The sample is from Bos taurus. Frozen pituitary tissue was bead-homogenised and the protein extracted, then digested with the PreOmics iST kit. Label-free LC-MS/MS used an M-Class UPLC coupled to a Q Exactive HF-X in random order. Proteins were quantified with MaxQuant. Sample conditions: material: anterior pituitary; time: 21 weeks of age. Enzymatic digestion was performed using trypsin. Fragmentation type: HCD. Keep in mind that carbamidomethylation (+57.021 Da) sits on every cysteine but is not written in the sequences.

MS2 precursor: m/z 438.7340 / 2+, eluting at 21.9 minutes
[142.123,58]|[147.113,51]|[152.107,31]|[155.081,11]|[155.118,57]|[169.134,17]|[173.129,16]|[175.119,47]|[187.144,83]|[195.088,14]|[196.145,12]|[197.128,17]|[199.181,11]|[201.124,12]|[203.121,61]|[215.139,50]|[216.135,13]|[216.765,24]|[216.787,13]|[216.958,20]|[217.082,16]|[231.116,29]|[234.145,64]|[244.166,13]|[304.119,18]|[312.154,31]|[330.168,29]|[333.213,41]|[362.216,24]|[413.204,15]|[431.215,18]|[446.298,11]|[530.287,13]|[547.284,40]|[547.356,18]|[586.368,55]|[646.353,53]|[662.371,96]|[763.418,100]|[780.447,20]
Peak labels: 175.12 [y1] | 547.28 [y5] | 646.35 [y6] | 231.12 [b2] | 203.12 [a2]
Assignment: VMVTVGDR
ID confidence: 90%
PTMs: none; Elemental formula: C36H65N11O12S; Calculated monoisotopic mass: 875.4535 Da; Matched intensity: 17%; Bond coverage: 3 of 7; Protein match: Nucleoporin 210 (NUP210, F1MPW7); Organism: Bos taurus; Measured neutral mass: 875.453 Da; Stretches of unproven order: V1-M2, T4-D7